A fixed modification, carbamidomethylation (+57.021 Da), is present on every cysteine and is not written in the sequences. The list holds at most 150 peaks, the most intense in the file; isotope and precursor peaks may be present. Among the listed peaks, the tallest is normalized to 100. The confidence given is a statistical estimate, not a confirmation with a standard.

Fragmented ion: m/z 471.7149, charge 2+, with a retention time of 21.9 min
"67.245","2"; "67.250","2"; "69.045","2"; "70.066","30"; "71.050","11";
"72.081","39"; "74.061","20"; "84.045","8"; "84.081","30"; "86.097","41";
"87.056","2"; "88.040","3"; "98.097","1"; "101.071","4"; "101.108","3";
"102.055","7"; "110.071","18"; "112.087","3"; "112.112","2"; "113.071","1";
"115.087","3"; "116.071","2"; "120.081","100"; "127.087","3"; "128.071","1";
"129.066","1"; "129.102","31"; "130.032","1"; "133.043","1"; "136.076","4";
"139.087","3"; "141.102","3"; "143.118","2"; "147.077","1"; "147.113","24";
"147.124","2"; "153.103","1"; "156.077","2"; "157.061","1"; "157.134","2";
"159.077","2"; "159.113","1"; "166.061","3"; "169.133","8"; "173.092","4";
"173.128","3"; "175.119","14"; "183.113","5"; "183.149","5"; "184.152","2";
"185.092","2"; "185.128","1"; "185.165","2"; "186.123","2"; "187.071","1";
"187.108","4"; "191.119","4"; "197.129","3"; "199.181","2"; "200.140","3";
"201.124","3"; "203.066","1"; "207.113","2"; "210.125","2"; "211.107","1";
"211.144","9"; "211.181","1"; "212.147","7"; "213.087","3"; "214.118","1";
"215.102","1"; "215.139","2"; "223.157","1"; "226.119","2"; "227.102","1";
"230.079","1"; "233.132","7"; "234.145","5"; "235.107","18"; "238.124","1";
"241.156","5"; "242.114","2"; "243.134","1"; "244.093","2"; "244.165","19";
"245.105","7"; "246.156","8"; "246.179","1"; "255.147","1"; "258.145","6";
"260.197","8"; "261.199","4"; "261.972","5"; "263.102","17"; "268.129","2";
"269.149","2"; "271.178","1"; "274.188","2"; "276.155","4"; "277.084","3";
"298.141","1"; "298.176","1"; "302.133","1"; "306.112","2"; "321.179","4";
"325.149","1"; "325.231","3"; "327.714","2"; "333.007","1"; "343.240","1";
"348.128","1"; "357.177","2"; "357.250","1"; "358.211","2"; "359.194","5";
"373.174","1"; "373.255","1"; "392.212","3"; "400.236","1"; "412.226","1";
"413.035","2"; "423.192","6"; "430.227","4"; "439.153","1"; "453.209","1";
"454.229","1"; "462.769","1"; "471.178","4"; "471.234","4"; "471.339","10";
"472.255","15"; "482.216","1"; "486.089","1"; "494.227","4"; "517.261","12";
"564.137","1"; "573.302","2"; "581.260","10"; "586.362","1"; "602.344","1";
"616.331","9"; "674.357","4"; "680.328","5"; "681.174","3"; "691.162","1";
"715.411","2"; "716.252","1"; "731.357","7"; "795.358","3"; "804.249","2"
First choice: FDVSAM[+15.9949]EK
Est. probability: 99%
Not ruled out: none close
Mods: oxidation on M6
Elemental formula: C40H63N9O15S
Monoisotopic mass: 941.4164 Da
Explained intensity: 44%
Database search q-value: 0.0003
From protein: Transforming growth factor beta (TGFB2, A0A8C0P803)
Protein positions: 160-167
Ion assignments:
72.08	imm V
84.05	imm E-H2O
84.08	imm K-NH3
88.04	imm D
101.11	imm K
102.06	imm E
120.08	imm F
129.10	y1-H2O
147.11	y1
235.11	a2
258.15	y2-H2O
263.10	b2
276.16	y2
302.13	internal DVS
306.11	internal SAM[+15.9949]
359.19	y3-CH4SO
373.17	internal DVSA
423.19	y3
430.23	y4-CH4SO
494.23	y4
517.26	y5-CH4SO
581.26	y5
616.33	y6-CH4SO
680.33	y6
731.36	y7-CH4SO
795.36	y7

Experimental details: Source species: Canis lupus familiaris. Recorded for this sample: strain: adipose-derived mesenchymal stem cells; material: secretome (conditioned culture medium); health: healthy donor; medium: serum-free DMEM low glucose, 48 h; extract: TCA/deoxycholate protein precipitation, trypsin digest. The proteins had been digested by trypsin. MS instrument: Q Exactive Plus.